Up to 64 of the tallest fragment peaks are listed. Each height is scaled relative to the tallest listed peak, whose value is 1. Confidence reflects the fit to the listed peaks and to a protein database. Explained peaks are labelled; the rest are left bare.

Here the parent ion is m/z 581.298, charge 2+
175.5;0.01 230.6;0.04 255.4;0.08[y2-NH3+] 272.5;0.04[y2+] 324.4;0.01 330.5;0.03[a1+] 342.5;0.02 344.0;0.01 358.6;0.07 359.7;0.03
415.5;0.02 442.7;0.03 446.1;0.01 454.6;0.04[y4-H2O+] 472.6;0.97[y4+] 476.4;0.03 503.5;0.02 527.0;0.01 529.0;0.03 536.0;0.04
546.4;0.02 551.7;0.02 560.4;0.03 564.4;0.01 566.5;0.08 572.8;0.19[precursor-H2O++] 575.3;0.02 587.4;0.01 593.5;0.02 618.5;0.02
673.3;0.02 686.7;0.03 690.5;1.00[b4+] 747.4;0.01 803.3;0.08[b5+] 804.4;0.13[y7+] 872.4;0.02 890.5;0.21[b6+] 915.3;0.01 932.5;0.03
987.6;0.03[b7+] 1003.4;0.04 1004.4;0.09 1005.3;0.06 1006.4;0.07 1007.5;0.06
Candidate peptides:
- (+229.16)-QGC(+57.02)DISPR: 99%
PTMs: a TMT 6/10/11-plex tag on the N-terminus and carbamidomethylation on C3; Elemental formula: C44[13C]4H81N14[15N]O16S; Calculated mass: 1160.5811 Da; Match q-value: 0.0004

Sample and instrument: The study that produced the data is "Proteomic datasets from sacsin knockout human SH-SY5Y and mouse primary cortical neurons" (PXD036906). The sample analysed here came from Mus musculus. Proteins were subjected to digestion with trypsin. Fragmentation mode: CID. Expect fragment mass errors of up to 0.5 m/z.